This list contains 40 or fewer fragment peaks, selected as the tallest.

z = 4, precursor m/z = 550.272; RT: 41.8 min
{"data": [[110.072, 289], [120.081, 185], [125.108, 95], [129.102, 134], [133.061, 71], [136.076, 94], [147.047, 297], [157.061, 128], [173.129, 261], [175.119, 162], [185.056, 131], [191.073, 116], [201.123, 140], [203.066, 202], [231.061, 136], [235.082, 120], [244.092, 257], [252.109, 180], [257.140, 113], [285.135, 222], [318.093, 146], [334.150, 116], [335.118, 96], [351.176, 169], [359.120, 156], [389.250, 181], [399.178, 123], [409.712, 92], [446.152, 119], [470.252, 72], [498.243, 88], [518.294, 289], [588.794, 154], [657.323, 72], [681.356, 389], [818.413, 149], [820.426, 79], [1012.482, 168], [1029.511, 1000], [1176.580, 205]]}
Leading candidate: LSDDQIVNHFPNHYELTR
Confidence: high, 99%
Mods: none | Chemical formula: C97H144N28O31 | Explained intensity: 83% | Stretches of unproven order: L1-S2, D3-Q5, I6-N8, P11-N12, L16-T17
Matched peaks:
110.072 imm(H)
120.081 imm(F)
136.076 imm(Y)
173.129 a2
175.119 y1
185.056 internal-SD-18
201.123 b2
203.066 internal-SD
231.061 internal-DD
244.092 internal-DQ
252.109 internal-NH
257.140 internal-HF-28
285.135 internal-HF
318.093 internal-SDD
351.176 internal-VNH
359.120 internal-DDQ
389.250 y3
399.178 internal-NHF
409.712 y6^2
446.152 internal-SDDQ
498.243 internal-VNHF
518.294 y4
588.794 y9^2
657.323 y10^2
681.356 y5
818.413 y6
820.426 y13^2
1012.482 b17^2
1029.511 y8
1176.580 y9

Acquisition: The sample under study is from Homo sapiens. Protease used: trypsin. Precursors were fragmented using HCD.